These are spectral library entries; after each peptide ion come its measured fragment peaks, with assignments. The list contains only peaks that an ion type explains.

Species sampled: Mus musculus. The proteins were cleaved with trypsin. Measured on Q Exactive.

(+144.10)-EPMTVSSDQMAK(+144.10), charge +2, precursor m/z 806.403
	291.215: 100 y1
	145.108: 69 whole tag
	274.152: 67 b1
	246.157: 63 a1
	362.251: 51 y2
	493.292: 37 y3
	910.440: 36 y7
	604.324: 31 y4-17
	621.351: 24 y4
	229.100: 21 int. PM
	1338.651: 20 y11
	1110.560: 20 y9
	330.147: 18 int. PMT
	502.245: 16 b3
	823.412: 15 y6
	201.105: 15 int. PM-28
	585.280: 14 b4-18
	312.137: 11 int. PMT-18
	371.207: 11 b2
	1009.512: 11 y8
	603.340: 11 y4-18
	1241.599: 8 y10
	418.156: 7 int. SSDQ
	789.392: 7 b6
	736.379: 6 y5
	474.254: 6 a3
Confidence in the match: 99%

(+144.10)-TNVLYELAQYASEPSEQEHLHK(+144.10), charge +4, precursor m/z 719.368
	864.459: 100 b6
	572.353: 84 b4
	624.827: 72 y9^2
	459.269: 65 b3
	136.076: 61 immonium Y
	428.274: 53 y2
	291.215: 51 y1
	735.417: 44 b5
	1248.646: 24 y9
	977.544: 22 b7
	541.356: 21 y3
	678.417: 20 y4
	431.274: 20 a3
	110.071: 14 immonium H
	360.199: 13 b2
	200.103: 13 int. AQ
	293.113: 13 int. YE
	576.301: 12 y8^2
	1048.582: 11 b8
	145.109: 11 whole tag
	807.465: 10 y5
	708.295: 10 int. PSEQEH
	102.055: 9 immonium E
	768.383: 9 y12^2
	207.113: 9 int. YA-28
	235.108: 9 int. YA
	732.864: 9 y11^2
	217.082: 9 int. SE
	615.821: 8 y9-18^2
	1151.593: 8 y8
	442.194: 7 int. PSEQ
	544.359: 7 a4
	363.166: 7 int. AQY
	935.521: 6 y6
	189.087: 6 int. SE-28
	836.466: 6 a6
	101.071: 6 immonium Q
	296.124: 6 int. SEP-18
	199.071: 6 int. SE-18
	314.134: 6 int. SEP
	571.235: 6 int. PSEQE
	185.129: 5 int. LA
	707.423: 5 a5
	185.092: 5 int. PS
Confidence in the match: 99%

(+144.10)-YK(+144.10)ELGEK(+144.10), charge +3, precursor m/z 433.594
	477.279: 100 y3
	355.210: 98 b3^2
	291.215: 84 y1
	145.108: 55 whole tag
	590.364: 50 y4
	496.305: 49 y6^2
	136.076: 33 immonium Y
	719.406: 33 y5
	402.247: 28 y2-18
	701.396: 25 y5-18
	420.257: 24 y2
	290.689: 18 b2^2
	411.752: 17 b4^2
	308.173: 12 b1
	280.178: 11 a1
	440.262: 10 b5^2
	709.414: 10 b3
	504.785: 10 b6^2
Confidence in the match: 99%

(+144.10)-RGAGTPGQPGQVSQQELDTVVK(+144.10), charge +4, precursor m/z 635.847
	390.283: 100 y2
	291.215: 93 y1
	869.472: 65 b8
	283.140: 42 int. PGQ
	435.239: 36 b8^2
	576.306: 34 b11^2
	841.478: 28 a8
	705.428: 24 y5
	569.329: 23 b5-18
	590.402: 23 y4
	145.108: 22 whole tag
	741.414: 21 b7
	489.352: 20 y3
	625.840: 15 b12^2
	587.339: 14 b5
	101.071: 14 immonium Q
	382.209: 11 int. PGQV
	687.417: 10 y5-18
	512.276: 9 b10^2
	216.098: 9 int. SQ
	818.512: 9 y6
	861.937: 9 b16^2
	258.109: 8 int. QE
	797.414: 8 b15^2
	240.098: 8 int. QE-18
	669.356: 7 b13^2
	173.129: 7 int. TV-28
	559.343: 7 a5
	660.350: 7 b13-18^2
	733.386: 7 b14^2
	201.123: 7 int. TV
Confidence in the match: 99%